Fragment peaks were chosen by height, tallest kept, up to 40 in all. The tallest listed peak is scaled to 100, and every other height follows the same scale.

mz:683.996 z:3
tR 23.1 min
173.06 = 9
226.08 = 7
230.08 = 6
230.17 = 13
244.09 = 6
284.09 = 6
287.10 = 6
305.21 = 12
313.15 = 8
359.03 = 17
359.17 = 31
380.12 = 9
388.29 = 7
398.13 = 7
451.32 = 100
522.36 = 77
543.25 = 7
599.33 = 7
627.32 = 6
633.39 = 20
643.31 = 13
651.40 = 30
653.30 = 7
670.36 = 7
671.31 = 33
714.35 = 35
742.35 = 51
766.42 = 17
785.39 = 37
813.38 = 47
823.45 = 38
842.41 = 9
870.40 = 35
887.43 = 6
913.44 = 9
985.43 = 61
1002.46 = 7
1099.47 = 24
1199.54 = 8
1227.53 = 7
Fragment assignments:
451.32 y1+ +K[TMTpro]
522.36 y2+ +A
651.40 y3+ +E
766.42 y4+ +D
823.45 y5+ +G
359.17 b3+ +DSR
543.25 b5+ +PS
671.31 b6+ +Q
742.35 b7+ +A
813.38 b8+ +A
870.40 b9+ +G
985.43 b10+ +D
1099.47 b11+ +N
1227.53 b12+ +Q
633.39 y3-H2O+
653.30 b6-H2O+
643.31 a6+
714.35 a7+
785.39 a8+
842.41 a9+
1199.54 a12+
173.06 int(GD)
230.08 int(DN)
244.09 int(AGD)
287.10 int(GDN)
313.15 int(PSQ)
305.21 tag ion
Assignment: DSRPSQAAGDNQGDEAK[TMTpro] [very high, 99%]
Modified residues: a TMTpro tag on K17
Formula: C75[13C]7H133N25[15N]2O34
Explained intensity: 87%
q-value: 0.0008
Taxon: Mus musculus

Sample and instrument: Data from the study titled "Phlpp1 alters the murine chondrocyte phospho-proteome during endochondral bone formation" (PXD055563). Sample: Mus musculus. Recorded for this sample: material: chondrocytes; extract: total protein (unenriched); fraction: 11. Digestion protease: trypsin. Run on Orbitrap Fusion Lumos.